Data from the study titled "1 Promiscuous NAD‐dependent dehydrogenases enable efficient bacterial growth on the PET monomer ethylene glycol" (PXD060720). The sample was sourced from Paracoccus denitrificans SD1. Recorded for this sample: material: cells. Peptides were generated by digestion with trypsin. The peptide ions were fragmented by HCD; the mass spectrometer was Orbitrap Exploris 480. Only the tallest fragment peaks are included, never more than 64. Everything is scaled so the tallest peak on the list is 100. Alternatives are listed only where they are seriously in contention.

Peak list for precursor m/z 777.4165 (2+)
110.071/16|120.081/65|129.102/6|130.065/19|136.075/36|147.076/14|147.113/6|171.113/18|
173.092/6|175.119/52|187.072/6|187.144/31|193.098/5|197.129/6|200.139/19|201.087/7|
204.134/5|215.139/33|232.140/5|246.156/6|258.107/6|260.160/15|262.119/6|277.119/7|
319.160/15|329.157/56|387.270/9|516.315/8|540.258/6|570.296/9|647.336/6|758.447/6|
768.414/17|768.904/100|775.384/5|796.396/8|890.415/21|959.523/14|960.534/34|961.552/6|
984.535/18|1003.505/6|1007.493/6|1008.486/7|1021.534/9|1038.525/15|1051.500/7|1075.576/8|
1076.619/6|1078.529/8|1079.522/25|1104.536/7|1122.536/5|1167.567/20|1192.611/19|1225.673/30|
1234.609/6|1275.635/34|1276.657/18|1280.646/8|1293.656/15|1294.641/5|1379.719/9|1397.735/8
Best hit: RGDQIPEIEELVR
Reliability: 99%
Mods: none; Chemical formula: C66H112N20O23; Mass error: -1.6 ppm; Share of listed intensity explained: 37%; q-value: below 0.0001; From protein: Protein HflK (Pden_3670, A1B893); Taxon: Paracoccus denitrificans
Matched peaks:
110.071/16 unassigned|120.081/65 unassigned|129.102/6 unassigned|130.065/19 unassigned|136.075/36 unassigned|147.076/14 unassigned|147.113/6 unassigned|171.113/18 unassigned|
173.092/6 unassigned|175.119/52 y1|187.072/6 unassigned|187.144/31 unassigned|193.098/5 unassigned|197.129/6 unassigned|200.139/19 unassigned|201.087/7 unassigned|
204.134/5 unassigned|215.139/33 unassigned|232.140/5 unassigned|246.156/6 unassigned|258.107/6 unassigned|260.160/15 unassigned|262.119/6 unassigned|277.119/7 unassigned|
319.160/15 unassigned|329.157/56 b3|387.270/9 y3|516.315/8 y4|540.258/6 unassigned|570.296/9 b5|647.336/6 unassigned|758.447/6 y6|
768.414/17 parent-H2O(2+)|768.904/100 parent-NH3(2+)|775.384/5 unassigned|796.396/8 b7|890.415/21 unassigned|959.523/14 unassigned|960.534/34 unassigned|961.552/6 unassigned|
984.535/18 y8|1003.505/6 unassigned|1007.493/6 unassigned|1008.486/7 unassigned|1021.534/9 unassigned|1038.525/15 b9|1051.500/7 unassigned|1075.576/8 unassigned|
1076.619/6 unassigned|1078.529/8 unassigned|1079.522/25 unassigned|1104.536/7 unassigned|1122.536/5 unassigned|1167.567/20 b10|1192.611/19 unassigned|1225.673/30 y10|
1234.609/6 unassigned|1275.635/34 unassigned|1276.657/18 unassigned|1280.646/8 b11|1293.656/15 unassigned|1294.641/5 unassigned|1379.719/9 b12|1397.735/8 y12